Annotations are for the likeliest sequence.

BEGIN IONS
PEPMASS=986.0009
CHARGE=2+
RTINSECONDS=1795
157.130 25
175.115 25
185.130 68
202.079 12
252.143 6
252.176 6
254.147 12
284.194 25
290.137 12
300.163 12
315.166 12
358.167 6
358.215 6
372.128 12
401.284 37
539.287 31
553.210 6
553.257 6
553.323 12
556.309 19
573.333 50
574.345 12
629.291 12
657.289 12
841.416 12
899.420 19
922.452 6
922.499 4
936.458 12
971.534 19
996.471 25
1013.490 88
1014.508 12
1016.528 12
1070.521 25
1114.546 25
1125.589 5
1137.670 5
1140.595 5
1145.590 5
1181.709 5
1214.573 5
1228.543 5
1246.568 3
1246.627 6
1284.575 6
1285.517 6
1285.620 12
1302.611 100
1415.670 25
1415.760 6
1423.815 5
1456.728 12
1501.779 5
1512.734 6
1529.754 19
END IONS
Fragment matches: 175.12 y(1), 401.28 y(3), 573.33 y(5), 1013.49 y(9), 1114.55 y(10), 1302.61 y(12), 1415.67 y(13), 1529.75 y(14), 185.13 b(2), 284.19 b(3), 556.31 b(6), 899.42 y(8)-NH3, 996.47 y(9)-NH3, 1228.54 y(11)-NH3, 1284.58 y(12)-H2O, 1512.73 y(14)-NH3, 539.29 b(6)-NH3, 157.13 a(2), 315.17 internal SNL
Hits:
- AIVASNLGMTPNNDGDLIR (confidence 0.99)
Modified residues: none
Elemental formula: C82H139N25O29S
Intensity explained: 64%
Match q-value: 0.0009
Organism: Cicer arietinum
Residues the ladder does not order: A1-I2, A4-S5, G8-M9, P11-D14, G15-D16

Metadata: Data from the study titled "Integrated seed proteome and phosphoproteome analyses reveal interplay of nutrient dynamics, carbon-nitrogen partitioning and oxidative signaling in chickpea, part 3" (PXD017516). The sample originates from Cicer arietinum. Enzymatic digestion was performed using trypsin. Spectrometer: TripleTOF 6600.